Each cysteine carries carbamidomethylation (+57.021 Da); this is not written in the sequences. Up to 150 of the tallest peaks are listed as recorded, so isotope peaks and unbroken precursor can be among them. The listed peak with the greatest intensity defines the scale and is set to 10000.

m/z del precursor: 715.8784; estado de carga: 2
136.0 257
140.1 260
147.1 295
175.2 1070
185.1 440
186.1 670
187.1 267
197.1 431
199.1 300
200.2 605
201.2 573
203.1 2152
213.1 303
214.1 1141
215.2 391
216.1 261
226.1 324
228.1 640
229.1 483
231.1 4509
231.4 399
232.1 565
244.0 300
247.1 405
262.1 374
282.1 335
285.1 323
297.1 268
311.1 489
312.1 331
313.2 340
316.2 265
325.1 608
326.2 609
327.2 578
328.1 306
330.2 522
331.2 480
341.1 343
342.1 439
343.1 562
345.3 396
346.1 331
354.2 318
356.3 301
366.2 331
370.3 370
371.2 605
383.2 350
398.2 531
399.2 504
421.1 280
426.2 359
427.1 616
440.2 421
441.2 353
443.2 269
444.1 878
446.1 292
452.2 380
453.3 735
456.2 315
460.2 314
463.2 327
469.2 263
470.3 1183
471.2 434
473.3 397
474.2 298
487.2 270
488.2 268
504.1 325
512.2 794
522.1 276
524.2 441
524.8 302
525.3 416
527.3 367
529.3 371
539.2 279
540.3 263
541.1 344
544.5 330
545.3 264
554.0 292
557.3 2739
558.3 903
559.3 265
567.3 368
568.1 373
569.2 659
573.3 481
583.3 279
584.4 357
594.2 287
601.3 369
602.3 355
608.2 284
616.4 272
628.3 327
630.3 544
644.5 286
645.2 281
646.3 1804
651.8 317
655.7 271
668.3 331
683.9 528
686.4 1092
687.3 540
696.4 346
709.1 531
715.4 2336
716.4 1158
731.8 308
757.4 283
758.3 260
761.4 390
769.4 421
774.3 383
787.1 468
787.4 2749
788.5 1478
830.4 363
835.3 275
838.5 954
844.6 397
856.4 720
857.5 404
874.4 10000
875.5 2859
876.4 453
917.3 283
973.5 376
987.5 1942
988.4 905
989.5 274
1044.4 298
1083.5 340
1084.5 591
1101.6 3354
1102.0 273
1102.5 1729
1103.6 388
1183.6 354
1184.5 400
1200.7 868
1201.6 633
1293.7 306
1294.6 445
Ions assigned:
175.2	y1 +R
470.3	y4 +PVV
686.4	y6 +ES
787.4	y7 +T
874.4	y8 +S
987.5	y9 +L
1101.6	y10 +N
1200.7	y11 +V
231.1	b2 +TE
330.2	b3 +V
444.1	b4 +N
453.3	y4-NH3
668.3	y6-H2O
769.4	y7-H2O
1083.5	y10-H2O
1183.6	y11-NH3
213.1	b2-H2O
426.2	b4-H2O
427.1	b4-NH3
203.1	a2
529.3	a5
557.3	y5 or b5
471.2	y4 iso1
687.3	y6 iso1
788.5	y7 iso1
875.5	y8 iso1
988.4	y9 iso1
1201.6	y11 iso1
Leading candidate: TEVNLSTESPVVR (prob. 0.99)
Modified residues: none
Calculated mass: 1429.7413 Da
Precursor error: +0.7 ppm
Share of listed intensity explained: 45%
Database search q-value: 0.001
Protein: Delta-aminolevulinic acid dehydratase (Tery_4608, Q10VZ2)
Residues: 2-14
Protein's organism: Trichodesmium erythraeum
Precursor neutral mass: 1429.742 Da

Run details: The sample is from Trichodesmium erythraeum IMS101. Experimental condition: strain: IMS101. Enzymatic digestion was performed using trypsin. The mass spectrometer used for acquisition was Orbitrap Fusion. Fragment masses are of low resolution, good to about 0.5 m/z.